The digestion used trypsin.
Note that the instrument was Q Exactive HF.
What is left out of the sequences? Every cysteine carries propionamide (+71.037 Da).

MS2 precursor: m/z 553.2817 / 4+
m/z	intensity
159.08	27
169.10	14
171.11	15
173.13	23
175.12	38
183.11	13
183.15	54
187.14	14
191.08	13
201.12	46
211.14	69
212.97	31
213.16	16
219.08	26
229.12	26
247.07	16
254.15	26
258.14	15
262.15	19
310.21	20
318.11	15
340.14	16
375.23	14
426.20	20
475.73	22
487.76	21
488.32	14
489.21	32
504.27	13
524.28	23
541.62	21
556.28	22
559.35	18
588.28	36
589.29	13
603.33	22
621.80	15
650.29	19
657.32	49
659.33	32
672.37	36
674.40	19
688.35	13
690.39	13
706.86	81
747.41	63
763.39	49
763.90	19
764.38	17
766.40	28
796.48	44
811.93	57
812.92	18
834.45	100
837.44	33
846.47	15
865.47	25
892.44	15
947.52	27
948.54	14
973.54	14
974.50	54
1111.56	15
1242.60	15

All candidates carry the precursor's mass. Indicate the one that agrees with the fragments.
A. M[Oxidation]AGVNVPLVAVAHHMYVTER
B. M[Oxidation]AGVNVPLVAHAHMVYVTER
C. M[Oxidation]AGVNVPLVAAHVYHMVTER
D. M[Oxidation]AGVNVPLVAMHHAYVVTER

D
A count of matched b and y ions gives 13 for A, 14 for B, 13 for C and 19 for D.

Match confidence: 90%
Assignments: 175.12 y1+ | 191.08 a2+ | 219.08 b2+ | 310.21 internal VPL | 340.14 internal AMH | 487.76 y8++ | 489.21 b5+ | 504.27 y4+ | 541.62 y14+++ | 556.28 y9++ | 588.28 b6+ | 621.80 y10++ | 657.32 y11++ | 688.35 y19+++ | 706.86 y12++ | 763.39 y13++ | 766.40 y6+ | 811.93 y14++ | 837.44 y7+ | 974.50 y8+ | 1111.56 y9+ | 1242.60 y10+